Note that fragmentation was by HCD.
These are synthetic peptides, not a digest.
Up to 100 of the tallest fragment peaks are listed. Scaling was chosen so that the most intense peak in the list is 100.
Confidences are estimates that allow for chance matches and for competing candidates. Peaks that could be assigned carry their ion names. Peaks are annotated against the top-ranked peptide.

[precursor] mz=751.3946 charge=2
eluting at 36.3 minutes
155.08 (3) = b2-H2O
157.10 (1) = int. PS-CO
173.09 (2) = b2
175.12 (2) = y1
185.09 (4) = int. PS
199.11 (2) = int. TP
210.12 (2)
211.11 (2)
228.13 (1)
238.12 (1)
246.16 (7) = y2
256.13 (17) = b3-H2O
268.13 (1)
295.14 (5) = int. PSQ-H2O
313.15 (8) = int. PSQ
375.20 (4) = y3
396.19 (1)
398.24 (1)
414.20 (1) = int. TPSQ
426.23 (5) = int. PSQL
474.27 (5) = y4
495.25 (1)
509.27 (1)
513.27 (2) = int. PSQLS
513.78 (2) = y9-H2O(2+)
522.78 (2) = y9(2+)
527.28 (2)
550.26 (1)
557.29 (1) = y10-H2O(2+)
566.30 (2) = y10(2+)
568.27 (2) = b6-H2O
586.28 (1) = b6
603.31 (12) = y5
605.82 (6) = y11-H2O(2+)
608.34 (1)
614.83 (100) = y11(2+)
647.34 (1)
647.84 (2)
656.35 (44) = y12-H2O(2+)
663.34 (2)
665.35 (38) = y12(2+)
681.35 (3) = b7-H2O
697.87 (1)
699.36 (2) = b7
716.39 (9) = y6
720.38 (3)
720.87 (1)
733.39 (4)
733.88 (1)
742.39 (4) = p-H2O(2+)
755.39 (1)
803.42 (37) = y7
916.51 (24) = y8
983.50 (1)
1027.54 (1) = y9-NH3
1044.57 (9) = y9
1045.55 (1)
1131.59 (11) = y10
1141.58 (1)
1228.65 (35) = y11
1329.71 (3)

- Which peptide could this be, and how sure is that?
  ATTPSQLSIEVEAR
Posterior probability: 0.99
Competing matches: n/a

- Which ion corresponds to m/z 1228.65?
  m/z 1228.65 is due to y11, that is, the last 11 residues (PSQLSIEVEAR), charge 1+.

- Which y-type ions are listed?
  y1, y2, y3, y4, y5, y6, y7, y8, y9, y10, y11 and y12.